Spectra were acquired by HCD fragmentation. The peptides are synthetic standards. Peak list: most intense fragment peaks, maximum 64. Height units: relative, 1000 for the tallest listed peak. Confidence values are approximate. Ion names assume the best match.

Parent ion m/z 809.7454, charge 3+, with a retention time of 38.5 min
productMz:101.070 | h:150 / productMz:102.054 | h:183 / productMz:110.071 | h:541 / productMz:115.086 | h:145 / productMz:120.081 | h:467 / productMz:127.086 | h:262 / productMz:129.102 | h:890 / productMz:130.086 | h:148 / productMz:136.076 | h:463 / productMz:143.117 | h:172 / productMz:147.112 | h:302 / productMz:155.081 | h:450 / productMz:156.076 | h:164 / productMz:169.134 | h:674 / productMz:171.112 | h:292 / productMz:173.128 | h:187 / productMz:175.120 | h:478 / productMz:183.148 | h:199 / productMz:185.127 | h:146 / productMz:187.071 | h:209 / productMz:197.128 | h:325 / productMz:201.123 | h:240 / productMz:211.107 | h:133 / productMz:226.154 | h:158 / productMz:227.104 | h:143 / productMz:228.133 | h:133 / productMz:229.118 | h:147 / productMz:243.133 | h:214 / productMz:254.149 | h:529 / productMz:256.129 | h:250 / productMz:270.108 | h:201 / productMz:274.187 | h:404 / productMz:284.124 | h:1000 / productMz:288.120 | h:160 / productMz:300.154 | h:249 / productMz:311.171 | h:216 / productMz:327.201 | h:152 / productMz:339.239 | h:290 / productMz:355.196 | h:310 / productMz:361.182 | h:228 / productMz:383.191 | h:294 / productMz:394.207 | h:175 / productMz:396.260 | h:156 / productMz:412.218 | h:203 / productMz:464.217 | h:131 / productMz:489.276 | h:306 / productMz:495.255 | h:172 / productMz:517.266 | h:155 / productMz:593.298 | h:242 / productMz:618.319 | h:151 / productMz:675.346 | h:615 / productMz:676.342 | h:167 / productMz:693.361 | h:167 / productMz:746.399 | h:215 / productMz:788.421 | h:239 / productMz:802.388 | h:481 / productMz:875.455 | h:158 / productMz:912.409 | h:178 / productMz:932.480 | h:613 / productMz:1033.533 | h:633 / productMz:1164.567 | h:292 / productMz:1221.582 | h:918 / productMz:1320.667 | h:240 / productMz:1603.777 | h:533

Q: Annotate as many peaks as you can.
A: 175.120 y1, 361.182 y3, 489.276 y4, 618.319 y5, 675.346 y6, 788.421 y7, 875.455 y8, 932.480 y9, 1033.533 y10, 517.266 y10 2+, 1164.567 y11, 1221.582 y12, 1320.667 y13, 1603.777 y16, 802.388 y16 2+, 171.112 b2, 300.154 b3, 383.191 b4-H2O, 693.361 b8-H2O, 143.117 a2, 254.149 int(GPV), 256.129 int(TGP), 270.108 int(GET-H2O), 284.124 int(PGE), 288.120 int(GET), 311.171 int(GPVG), 355.196 int(TGPV), 102.054 imm(E)

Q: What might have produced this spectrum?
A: IGETGPVGLPGEVGMTGSIGEKGER
Estimated confidence: high, 99%
Lower-ranked matches: none found